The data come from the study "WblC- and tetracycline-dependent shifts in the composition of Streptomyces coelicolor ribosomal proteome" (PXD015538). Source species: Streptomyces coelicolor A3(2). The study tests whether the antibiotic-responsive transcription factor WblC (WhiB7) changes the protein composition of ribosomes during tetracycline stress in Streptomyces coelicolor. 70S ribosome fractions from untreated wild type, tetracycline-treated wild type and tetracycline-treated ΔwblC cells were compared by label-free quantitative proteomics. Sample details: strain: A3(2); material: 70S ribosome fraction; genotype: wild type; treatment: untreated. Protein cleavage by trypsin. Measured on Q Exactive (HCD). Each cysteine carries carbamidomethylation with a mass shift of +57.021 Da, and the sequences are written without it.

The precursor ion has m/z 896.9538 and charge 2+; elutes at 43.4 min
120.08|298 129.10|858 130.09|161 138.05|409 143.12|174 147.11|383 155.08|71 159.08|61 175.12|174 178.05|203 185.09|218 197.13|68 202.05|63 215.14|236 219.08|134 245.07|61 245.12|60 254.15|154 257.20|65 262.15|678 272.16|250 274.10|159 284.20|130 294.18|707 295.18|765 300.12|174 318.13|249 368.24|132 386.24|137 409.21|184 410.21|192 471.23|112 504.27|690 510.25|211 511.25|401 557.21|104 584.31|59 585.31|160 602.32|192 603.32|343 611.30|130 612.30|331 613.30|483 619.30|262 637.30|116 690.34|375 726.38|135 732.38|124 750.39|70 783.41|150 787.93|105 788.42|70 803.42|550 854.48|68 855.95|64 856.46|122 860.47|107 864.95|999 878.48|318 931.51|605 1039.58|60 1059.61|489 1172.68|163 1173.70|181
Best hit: AM[Oxidation]SADEIKKLADLESR (high, 99%)
Chemical formula: C74H129N21O28S
Calculated mass: 1791.9037 Da
Mass error: -5.9 ppm
Backbone bonds with an ion: 10 of 15
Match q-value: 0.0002
Organism: Streptomyces coelicolor
Identified fragments: {"b2-CH4SO": 155.08, "y1": 175.12, "b2": 219.08, "y2-NH3": 245.12, "y2": 262.15, "internal SAD": 274.10, "y4": 504.27, "b6-CH4SO": 557.21, "y5": 619.30, "y6": 690.34, "y14++": 787.93, "y7": 803.42, "p-CH4SO++": 864.95, "y8": 931.51, "b10-CH4SO": 1039.58, "y9": 1059.61, "y10": 1172.68}